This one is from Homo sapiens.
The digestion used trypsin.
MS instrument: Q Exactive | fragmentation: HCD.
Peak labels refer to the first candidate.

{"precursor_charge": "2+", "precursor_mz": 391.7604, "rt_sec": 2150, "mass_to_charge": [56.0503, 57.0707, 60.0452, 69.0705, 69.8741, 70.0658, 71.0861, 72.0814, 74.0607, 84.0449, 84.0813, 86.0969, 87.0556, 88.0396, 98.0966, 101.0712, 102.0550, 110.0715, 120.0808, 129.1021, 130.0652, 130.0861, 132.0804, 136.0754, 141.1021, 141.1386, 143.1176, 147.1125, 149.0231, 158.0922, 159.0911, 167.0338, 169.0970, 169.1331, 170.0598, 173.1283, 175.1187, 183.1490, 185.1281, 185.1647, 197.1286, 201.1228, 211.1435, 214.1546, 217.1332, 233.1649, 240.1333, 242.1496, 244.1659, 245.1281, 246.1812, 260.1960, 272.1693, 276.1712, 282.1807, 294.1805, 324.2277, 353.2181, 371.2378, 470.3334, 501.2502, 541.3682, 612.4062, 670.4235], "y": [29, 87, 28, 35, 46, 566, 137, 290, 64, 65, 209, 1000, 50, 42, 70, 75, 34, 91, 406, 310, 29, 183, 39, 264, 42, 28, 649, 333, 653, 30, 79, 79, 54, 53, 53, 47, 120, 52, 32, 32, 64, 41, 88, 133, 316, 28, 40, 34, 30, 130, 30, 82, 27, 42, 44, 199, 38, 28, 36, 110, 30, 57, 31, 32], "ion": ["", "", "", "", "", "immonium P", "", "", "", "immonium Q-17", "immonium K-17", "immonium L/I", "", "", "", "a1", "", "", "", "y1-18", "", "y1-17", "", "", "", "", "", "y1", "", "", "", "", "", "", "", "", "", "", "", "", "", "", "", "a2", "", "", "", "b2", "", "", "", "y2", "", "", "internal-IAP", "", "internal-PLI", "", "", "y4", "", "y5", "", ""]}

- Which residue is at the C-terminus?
  Residue: lysine (K).

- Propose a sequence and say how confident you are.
  QIAPLIK
Certainty: fairly high, 90%

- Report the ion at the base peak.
  That's immonium L/I at m/z 86.0969, in other words the immonium ion of leucine or isoleucine.

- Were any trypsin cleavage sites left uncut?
  No missed sites.

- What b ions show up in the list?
  b2.